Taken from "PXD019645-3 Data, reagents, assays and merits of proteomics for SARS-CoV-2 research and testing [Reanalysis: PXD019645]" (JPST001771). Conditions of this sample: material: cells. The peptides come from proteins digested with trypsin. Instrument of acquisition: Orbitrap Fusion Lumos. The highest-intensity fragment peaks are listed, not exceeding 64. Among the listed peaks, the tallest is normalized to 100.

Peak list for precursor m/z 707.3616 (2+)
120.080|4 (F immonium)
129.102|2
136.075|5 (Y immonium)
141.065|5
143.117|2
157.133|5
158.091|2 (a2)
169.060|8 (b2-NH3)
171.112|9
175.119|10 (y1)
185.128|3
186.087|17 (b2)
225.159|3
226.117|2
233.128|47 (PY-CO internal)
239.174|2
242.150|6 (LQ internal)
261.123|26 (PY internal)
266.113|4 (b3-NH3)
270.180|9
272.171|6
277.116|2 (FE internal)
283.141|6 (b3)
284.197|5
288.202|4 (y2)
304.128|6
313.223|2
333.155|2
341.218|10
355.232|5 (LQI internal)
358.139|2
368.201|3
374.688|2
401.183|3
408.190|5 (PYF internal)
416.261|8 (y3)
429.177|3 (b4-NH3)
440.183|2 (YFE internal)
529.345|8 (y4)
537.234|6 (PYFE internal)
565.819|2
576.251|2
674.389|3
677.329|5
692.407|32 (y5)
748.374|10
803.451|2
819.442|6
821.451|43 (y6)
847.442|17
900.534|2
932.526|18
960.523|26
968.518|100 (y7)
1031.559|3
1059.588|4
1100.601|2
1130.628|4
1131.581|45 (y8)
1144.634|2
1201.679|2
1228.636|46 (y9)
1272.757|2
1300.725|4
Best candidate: ANPYFEYLQIR
Chance of being right: 99%
Modified residues: none
Elemental formula: C67H96N16O18
Monoisotopic mass: 1412.7089 Da
Bond coverage: 9 of 10
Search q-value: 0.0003